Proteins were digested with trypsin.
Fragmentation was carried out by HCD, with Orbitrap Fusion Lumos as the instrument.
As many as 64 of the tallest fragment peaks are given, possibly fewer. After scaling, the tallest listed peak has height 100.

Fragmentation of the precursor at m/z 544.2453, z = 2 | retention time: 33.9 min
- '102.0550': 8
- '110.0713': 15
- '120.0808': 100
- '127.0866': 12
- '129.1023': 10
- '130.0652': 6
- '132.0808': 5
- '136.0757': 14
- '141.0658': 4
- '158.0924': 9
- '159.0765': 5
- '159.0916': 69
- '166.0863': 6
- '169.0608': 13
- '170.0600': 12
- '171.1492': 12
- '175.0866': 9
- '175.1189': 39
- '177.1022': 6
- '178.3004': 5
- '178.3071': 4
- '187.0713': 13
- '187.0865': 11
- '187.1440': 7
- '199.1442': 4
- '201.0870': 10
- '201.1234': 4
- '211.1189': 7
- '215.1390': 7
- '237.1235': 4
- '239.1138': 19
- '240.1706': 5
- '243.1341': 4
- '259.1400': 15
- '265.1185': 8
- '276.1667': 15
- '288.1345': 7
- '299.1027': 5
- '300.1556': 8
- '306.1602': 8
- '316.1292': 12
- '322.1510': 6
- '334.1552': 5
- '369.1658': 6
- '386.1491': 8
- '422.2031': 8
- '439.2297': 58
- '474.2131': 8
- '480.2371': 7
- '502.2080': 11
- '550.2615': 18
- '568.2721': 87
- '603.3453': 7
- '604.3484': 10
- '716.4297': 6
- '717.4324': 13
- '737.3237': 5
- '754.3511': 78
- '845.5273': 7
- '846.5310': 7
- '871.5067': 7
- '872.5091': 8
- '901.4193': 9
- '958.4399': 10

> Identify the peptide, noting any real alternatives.
EGFWEYTR
Assignment confidence: 99%

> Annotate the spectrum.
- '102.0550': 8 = a1
- '110.0713': 15 = ?
- '120.0808': 100 = F immonium
- '127.0866': 12 = ?
- '129.1023': 10 = ?
- '130.0652': 6 = ?
- '132.0808': 5 = ?
- '136.0757': 14 = Y immonium
- '141.0658': 4 = ?
- '158.0924': 9 = y1-17
- '159.0765': 5 = a2
- '159.0916': 69 = W immonium
- '166.0863': 6 = ?
- '169.0608': 13 = b2-18
- '170.0600': 12 = ?
- '171.1492': 12 = ?
- '175.0866': 9 = ?
- '175.1189': 39 = y1
- '177.1022': 6 = ?
- '178.3004': 5 = ?
- '178.3071': 4 = ?
- '187.0713': 13 = b2
- '187.0865': 11 = ?
- '187.1440': 7 = ?
- '199.1442': 4 = ?
- '201.0870': 10 = ?
- '201.1234': 4 = ?
- '211.1189': 7 = ?
- '215.1390': 7 = ?
- '237.1235': 4 = int. YT-28
- '239.1138': 19 = ?
- '240.1706': 5 = ?
- '243.1341': 4 = ?
- '259.1400': 15 = y2-17
- '265.1185': 8 = int. YT
- '276.1667': 15 = y2
- '288.1345': 7 = ?
- '299.1027': 5 = ?
- '300.1556': 8 = ?
- '306.1602': 8 = int. FW-28
- '316.1292': 12 = b3-18
- '322.1510': 6 = ?
- '334.1552': 5 = int. FW
- '369.1658': 6 = y5-17^2
- '386.1491': 8 = ?
- '422.2031': 8 = y3-17
- '439.2297': 58 = y3
- '474.2131': 8 = ?
- '480.2371': 7 = ?
- '502.2080': 11 = b4-18
- '550.2615': 18 = y4-18
- '568.2721': 87 = y4
- '603.3453': 7 = ?
- '604.3484': 10 = ?
- '716.4297': 6 = ?
- '717.4324': 13 = ?
- '737.3237': 5 = y5-17
- '754.3511': 78 = y5
- '845.5273': 7 = ?
- '846.5310': 7 = ?
- '871.5067': 7 = ?
- '872.5091': 8 = ?
- '901.4193': 9 = y6
- '958.4399': 10 = y7

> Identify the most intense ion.
That peak, m/z 120.0808, is F immonium: the immonium ion of phenylalanine.